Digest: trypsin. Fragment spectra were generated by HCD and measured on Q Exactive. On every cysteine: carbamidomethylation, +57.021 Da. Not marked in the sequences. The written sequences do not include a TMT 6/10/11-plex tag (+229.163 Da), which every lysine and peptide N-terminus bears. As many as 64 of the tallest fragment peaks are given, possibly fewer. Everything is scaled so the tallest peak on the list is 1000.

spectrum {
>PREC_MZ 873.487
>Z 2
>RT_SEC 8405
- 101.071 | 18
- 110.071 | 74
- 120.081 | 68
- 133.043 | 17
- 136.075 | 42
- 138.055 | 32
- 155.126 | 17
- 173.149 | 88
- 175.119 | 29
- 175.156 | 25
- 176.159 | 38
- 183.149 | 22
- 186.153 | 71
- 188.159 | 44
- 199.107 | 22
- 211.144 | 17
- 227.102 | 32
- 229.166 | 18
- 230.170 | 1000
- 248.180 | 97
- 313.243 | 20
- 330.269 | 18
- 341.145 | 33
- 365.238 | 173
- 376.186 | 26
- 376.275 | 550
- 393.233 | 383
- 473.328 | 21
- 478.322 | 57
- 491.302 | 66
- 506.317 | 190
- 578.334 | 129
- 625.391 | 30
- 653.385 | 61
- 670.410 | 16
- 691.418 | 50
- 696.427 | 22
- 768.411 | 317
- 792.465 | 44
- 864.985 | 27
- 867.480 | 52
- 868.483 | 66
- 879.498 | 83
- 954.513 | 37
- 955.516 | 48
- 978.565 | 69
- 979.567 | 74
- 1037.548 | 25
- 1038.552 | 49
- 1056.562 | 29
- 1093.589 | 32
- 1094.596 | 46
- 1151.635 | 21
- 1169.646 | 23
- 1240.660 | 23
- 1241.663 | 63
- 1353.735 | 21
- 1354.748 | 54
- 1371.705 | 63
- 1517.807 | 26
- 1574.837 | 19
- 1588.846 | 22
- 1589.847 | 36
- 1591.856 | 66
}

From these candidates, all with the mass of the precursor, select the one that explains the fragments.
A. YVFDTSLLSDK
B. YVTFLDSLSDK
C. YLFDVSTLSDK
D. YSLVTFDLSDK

YLFDVSTLSDK (C). Ion types: b and y; matched: 6 for A, 6 for B, 16 for C and 6 for D.

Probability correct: 99%
Peaks accounted for:
| m/z | ion |
|---|---|
| 376.275 | y1+ |
| 491.302 | y2+ |
| 578.334 | y3+ |
| 691.418 | y4+ |
| 792.465 | y5+ |
| 879.498 | y6+ |
| 978.565 | y7+ |
| 1093.589 | y8+ |
| 1240.660 | y9+ |
| 1353.735 | y10+ |
| 393.233 | b1+ |
| 506.317 | b2+ |
| 653.385 | b3+ |
| 768.411 | b4+ |
| 867.480 | b5+ |
| 954.513 | b6+ |
| 1037.548 | b7-H2O+ |
| 365.238 | a1+ |
| 478.322 | a2+ |
| 625.391 | a3+ |
| 376.186 | internal LFD |
| 120.081 | imm(F) |
| 136.075 | imm(Y) |
| 230.170 | intact tag |
| 979.567 | y7+ M+1 |